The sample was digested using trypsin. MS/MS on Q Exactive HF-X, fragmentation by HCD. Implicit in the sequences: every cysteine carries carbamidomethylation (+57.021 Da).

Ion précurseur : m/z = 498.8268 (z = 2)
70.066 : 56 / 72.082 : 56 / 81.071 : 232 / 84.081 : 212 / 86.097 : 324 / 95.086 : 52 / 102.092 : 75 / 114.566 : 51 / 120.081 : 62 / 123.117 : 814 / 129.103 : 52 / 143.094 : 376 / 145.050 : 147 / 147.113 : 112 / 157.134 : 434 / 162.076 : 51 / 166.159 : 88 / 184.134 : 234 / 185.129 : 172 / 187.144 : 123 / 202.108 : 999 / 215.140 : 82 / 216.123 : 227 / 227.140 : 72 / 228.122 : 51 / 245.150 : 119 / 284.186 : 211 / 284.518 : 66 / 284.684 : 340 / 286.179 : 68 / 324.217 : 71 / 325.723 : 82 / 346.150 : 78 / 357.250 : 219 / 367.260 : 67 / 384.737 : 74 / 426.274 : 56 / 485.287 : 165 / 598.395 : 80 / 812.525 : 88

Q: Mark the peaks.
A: 157.134 (a2), 86.097 (imm. L/I), 357.250 (y3), 84.081 (imm. K-NH3), 185.129 (b2), 147.113 (y1), 812.525 (y7), 598.395 (y5), 286.179 (b3), 70.066 (imm. P), 129.103 (y1-H2O)

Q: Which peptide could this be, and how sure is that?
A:
1. ALTLLQPIK, probability 99%

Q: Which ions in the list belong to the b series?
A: b2 and b3.

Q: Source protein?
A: Plant heme peroxidase family profile domain-containing protein (CAT, D7G523), residues 136 to 144.

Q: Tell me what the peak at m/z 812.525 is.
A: m/z 812.525 is identified as y7, representing the last 7 residues (TLLQPIK), charge 1+.

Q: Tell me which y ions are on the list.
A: y1, y3, y5 and y7.